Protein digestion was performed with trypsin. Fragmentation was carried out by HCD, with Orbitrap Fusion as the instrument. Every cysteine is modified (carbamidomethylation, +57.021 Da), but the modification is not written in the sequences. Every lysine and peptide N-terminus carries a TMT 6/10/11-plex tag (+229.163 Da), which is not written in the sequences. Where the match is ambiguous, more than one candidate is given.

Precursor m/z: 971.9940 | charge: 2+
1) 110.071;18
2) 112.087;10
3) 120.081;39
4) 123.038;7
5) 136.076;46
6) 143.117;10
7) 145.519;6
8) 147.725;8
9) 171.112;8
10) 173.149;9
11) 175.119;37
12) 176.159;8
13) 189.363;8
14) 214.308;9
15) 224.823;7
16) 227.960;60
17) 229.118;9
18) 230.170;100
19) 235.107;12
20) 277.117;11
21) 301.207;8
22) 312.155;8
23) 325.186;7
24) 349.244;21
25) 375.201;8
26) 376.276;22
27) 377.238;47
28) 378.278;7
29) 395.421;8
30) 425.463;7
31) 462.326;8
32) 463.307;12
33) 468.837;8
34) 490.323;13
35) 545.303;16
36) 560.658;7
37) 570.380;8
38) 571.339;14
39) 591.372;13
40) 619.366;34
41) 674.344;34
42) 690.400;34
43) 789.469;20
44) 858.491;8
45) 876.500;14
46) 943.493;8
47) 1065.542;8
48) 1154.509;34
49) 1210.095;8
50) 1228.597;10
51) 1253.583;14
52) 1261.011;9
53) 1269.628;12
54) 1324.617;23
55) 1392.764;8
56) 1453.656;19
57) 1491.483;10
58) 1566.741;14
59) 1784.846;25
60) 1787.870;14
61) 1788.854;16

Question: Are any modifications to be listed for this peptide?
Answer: None.

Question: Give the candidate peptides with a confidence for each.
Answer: FIEAVSFMDEVAAER
Estimated confidence: 99%

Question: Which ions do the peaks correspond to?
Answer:
* 175.119 = y1
* 375.201 = y3
* 545.303 = y5
* 674.344 = y6
* 1154.509 = y10
* 1253.583 = y11
* 1324.617 = y12
* 1453.656 = y13
* 1566.741 = y14
* 377.238 = b1
* 490.323 = b2
* 619.366 = b3
* 690.400 = b4
* 789.469 = b5
* 876.500 = b6
* 1269.628 = b9
* 858.491 = b6-H2O
* 349.244 = a1
* 462.326 = a2
* 591.372 = a3
* 143.117 = int. AV-CO
* 171.112 = int. AV
* 229.118 = int. EV
* 235.107 = int. SF
* 112.087 = R-NH3 immonium
* 120.081 = F immonium
* 230.170 = tag ion

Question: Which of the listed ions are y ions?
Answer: y1, y3, y5, y6, y10, y11, y12, y13 and y14.

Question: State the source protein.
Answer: Protein ELYS homolog (Elys, Q9VWE6), residues 933 to 947.